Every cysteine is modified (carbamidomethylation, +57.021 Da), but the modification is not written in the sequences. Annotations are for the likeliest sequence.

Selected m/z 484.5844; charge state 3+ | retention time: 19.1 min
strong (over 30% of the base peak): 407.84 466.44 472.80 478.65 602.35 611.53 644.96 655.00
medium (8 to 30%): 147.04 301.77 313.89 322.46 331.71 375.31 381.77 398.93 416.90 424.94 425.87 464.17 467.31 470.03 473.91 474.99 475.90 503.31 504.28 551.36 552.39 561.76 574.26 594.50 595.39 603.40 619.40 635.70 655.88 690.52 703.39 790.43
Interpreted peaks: 147.04 (y1 +K); 602.35 (y5); 301.77 (y5²⁺); 703.39 (y6 +T); 790.43 (y7 +S); 552.39 (y10²⁺ +PTD); 644.96 (y12²⁺ +GK); 331.71 (b6²⁺); 375.31 (b7²⁺ +S); 425.87 (b8²⁺ +T); 416.90 (b8-H2O²⁺); 551.36 (b11-H2O²⁺); 478.65 (precursor-H2O³⁺); 603.40 (y5 iso1)
Ranked matches: {"(+26)-HGKPTDSTPATWK": "80%"}
Observed mass: 1450.731 Da

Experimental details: Conditions of this sample: run type: standard; material: synthetic tryptic peptide pool. Fragmentation was carried out by CID, with Orbitrap Fusion ETD as the instrument. MS2 resolution: low (0.5 m/z tolerance). Source: synthetic peptides.